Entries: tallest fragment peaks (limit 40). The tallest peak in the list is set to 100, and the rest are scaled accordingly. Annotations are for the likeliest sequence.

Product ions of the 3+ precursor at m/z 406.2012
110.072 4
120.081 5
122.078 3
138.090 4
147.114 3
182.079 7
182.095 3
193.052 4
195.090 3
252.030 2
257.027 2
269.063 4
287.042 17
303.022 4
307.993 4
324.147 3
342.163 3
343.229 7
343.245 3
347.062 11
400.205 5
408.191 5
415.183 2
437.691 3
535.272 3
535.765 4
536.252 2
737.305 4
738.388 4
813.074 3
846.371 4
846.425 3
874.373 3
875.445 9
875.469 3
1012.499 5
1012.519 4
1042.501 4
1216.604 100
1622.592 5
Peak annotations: 147.114 = y1, 343.229 = y3, 738.388 = y7, 875.445 = y8, 1012.499 = y9, 535.272 = y10^2, 342.163 = b3, 737.305 = b7, 874.373 = b8, 437.691 = b8^2, 324.147 = b3-18, 846.371 = a8, 400.205 = prec-18^3, 1216.604 = prec, 110.072 = immonium H, 120.081 = immonium F
Proposed peptide: FGHHGSNHPVK 0.99
Mods: none
Chemical formula: C54H77N19O14
Calculated mass: 1215.5897 Da
Mass error: -6.5 ppm
Explained intensity: 60%
Backbone bonds with an ion: 7 of 10
Source protein: Carbamoyl phosphate synthase small chain (carA, O25835)
Protein positions: 287-297
Order not fixed by the main ion series: G5-N7, P9-V10

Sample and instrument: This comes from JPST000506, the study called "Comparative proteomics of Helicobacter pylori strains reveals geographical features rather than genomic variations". Sample conditions: organism: Helicobacter pylori. Digestion was done with trypsin.